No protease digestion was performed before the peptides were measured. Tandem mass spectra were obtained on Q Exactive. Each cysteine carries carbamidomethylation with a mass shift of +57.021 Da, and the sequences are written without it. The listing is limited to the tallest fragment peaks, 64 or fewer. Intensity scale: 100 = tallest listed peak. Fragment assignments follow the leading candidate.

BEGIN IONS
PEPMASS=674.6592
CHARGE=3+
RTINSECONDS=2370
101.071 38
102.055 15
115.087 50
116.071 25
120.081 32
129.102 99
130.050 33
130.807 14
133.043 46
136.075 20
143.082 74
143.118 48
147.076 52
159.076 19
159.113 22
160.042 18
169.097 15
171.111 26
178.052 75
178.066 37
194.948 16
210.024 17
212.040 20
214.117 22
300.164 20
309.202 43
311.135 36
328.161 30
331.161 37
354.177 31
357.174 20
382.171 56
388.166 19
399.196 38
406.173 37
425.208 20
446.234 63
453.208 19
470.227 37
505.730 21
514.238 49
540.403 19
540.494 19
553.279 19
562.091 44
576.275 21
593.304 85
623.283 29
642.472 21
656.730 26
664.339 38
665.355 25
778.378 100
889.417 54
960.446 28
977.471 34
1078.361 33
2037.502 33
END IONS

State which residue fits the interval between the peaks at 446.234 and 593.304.
The residue mass of phenylalanine (F) is 147.068, which matches the gap of 147.070.

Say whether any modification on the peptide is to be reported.
No reportable modification.

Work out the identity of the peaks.
y1+ (147.076), y4+ (446.234), y5+ (593.304), y6+ (664.339), y7+ (778.378), y9+ (977.471), b2+ (143.082), b3+ (214.117), b4+ (328.161), b5+ (399.196), b6+ (470.227), y1-NH3+ (130.050), y5-NH3+ (576.275), y8-NH3+ (889.417), y9-NH3+ (960.446), b4-NH3+ (311.135), b5-NH3+ (382.171), b6-NH3+ (453.208), a2+ (115.087), a4+ (300.164), int. AS (159.076), int. AAST (331.161), imm Q (101.071), imm F (120.081)

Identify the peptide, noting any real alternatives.
AAANAASTAASSAAQNAFKGNQ
ID confidence: 99%

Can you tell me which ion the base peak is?
The peak at m/z 778.378 is the ion y7+, which here means the last 7 residues (NAFKGNQ), charge 1+.

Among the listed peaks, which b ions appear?
b2, b3, b4, b5 and b6.

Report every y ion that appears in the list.
y1, y4, y5, y6, y7 and y9.